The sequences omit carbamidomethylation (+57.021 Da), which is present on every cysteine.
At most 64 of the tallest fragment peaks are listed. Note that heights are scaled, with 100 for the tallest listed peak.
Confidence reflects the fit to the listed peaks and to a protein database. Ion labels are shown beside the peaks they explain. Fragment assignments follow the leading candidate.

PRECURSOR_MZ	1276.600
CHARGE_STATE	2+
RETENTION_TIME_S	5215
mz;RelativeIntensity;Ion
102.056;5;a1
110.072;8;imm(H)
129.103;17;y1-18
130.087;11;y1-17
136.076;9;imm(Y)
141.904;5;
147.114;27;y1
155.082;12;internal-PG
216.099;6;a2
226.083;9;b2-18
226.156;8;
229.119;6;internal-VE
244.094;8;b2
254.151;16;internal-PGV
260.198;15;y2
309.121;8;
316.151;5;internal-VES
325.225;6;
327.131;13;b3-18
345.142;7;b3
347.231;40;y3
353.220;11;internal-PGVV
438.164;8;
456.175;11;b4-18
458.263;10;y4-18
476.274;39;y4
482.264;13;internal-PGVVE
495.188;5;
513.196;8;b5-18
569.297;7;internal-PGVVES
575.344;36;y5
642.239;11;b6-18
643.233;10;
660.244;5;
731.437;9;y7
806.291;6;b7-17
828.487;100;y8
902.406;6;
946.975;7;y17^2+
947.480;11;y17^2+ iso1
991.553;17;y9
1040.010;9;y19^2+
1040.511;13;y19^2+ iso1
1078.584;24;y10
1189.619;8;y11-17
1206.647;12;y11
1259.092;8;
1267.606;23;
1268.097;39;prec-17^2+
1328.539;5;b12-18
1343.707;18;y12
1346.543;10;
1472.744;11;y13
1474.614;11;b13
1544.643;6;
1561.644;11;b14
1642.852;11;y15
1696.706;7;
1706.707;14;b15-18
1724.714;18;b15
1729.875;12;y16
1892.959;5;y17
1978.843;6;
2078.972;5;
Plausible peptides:
1) ENTEGEYSGLEHQSYPGVVESLK: 0.99
Modified residues: none; Chemical formula: C110H166N28O42; Calculated mass: 2551.1714 Da; Matched intensity: 85%; Bonds covered: 18 of 22; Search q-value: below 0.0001; Protein match: Isocitrate dehydrogenase [NAD] subunit 1, mitochondrial (IDH1, A0A1D8PEM5); Location: 148-170; Organism: Candida albicans; Observed mass: 2551.185 Da

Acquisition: Organism(s): Candida albicans. Digested with trypsin. Instrument: LTQ Orbitrap Elite, HCD.